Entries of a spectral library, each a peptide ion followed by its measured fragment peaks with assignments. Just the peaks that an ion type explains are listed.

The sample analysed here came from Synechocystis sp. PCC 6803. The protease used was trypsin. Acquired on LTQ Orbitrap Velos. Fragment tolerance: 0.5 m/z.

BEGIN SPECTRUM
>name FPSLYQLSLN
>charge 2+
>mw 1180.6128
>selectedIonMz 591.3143
246.2;0.079 = y2
446.5;0.195 = y4
447.5;0.024 = y4 isotope
557.4;0.030 = y5-NH3
574.4;0.286 = y5
575.3;0.065 = y5 isotope
582.5;0.256 = precursor-H2O++
608.3;0.253 = b5
609.3;0.056 = b5 isotope
736.5;0.302 = b6
737.4;0.099 = y6
849.5;0.539 = b7
850.5;0.188 = y7
918.6;0.080 = b8-H2O
936.5;0.219 = b8
937.6;0.104 = y8
1031.7;0.069 = b9-H2O
1049.6;1.000 = b9
1050.6;0.461 = b9 isotope
END SPECTRUM
Conf.: confident, 99%

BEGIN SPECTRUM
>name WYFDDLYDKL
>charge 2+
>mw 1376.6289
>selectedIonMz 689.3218
260.2;0.231 = y2
497.3;0.151 = b3
538.3;0.252 = y4
595.2;0.122 = b4-NH3
615.0;0.950 = b9-H2O++
680.5;0.290 = precursor-H2O++
710.3;0.374 = b5-NH3
766.4;0.159 = y6
840.4;0.169 = b6
841.5;0.095 = b6 isotope
881.5;0.218 = y7
882.5;0.144 = y7 isotope
986.4;0.171 = b7-NH3
987.4;0.081 = b7-NH3 isotope
1003.4;0.122 = b7
1004.4;0.078 = b7 isotope
1028.5;1.000 = y8
1029.4;0.688 = y8 isotope
1118.4;0.145 = b8
1119.5;0.109 = b8 isotope
1191.6;0.118 = y9
1229.6;0.070 = b9-NH3
END SPECTRUM
Conf.: confident, 99%